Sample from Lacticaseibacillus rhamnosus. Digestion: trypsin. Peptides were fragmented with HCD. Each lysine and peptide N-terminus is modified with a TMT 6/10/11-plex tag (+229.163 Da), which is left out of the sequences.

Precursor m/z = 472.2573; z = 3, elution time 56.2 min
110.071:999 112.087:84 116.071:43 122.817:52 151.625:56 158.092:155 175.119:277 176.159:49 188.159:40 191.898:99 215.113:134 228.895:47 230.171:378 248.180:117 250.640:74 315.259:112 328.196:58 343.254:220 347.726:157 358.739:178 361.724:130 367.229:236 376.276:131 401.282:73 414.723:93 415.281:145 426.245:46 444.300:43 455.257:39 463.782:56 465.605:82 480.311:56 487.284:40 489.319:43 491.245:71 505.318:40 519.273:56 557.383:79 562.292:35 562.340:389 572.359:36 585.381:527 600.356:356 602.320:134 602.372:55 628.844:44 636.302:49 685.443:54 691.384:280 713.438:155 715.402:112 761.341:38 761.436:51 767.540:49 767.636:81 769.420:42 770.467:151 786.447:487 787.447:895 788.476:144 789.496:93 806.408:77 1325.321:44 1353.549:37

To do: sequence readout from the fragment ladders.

Precursor m/z 472.2573, charge 3+, neutral mass 1413.750 Da.

Start at 19.018 (water plus a proton) and follow the y series from the C-terminus:
y1 376.276: +357.258 = K(+229.16)
y(n) 691.384: +315.108 = a gap, perhaps E + W
y(n) 806.408: +115.024 = D
Whole peptide (MH+) minus the last y ion: 608.35 = residues not identified by this step

b ladder from the N-terminus, baseline proton = 1.007:
b1 367.229: +366.222 = H with the terminal +229.16
b2 480.311: +113.082 = L/I

b 480.311 plus y 806.408 differs from the neutral mass plus two protons by 129.05 = E

So far the sequence reads HLED[315.108 Da]K, with masses in place of the unread parts. I and L are not distinguished.

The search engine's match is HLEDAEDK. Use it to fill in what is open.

Gap 315.108 -> AED (315.107)
Whole peptide: calculated 1413.751 Da, measured 1413.750.

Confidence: highly likely
Fragment matches: y1 (376.276) | y4 (691.384) | y5 (806.408) | b1 (367.229) | b2 (480.311) | imm. H (110.071) | whole tag (230.171)